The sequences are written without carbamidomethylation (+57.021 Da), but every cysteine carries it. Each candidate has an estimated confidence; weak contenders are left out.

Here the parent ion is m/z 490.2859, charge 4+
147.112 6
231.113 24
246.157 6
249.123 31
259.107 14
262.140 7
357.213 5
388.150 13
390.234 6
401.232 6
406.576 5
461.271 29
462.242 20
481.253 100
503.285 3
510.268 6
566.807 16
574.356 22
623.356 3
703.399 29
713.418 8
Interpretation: VKEHRKPEQLPLDAVAK (prob. 0.90)
Modified residues: none
Calculated monoisotopic mass: 1957.1109 Da
Intensity explained: 9%
Species: Pseudomonas putida
Assigned peaks: 147.11 = y1, 357.21 = b3, 401.23 = y14⁴⁺, 503.29 = y5, 623.36 = b10²⁺, 713.42 = y7

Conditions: The sample derives from Pseudomonas putida KT2440. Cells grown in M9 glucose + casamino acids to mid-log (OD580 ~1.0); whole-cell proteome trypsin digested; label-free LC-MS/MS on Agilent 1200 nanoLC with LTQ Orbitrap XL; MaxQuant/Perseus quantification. Sample details: strain: PaW85 (KT2440 isogenic); material: whole cells; genotype: wild type; medium: M9 glucose + casamino acids; time: mid-log phase. Cleaved with trypsin. The peptides were measured on LTQ Orbitrap XL.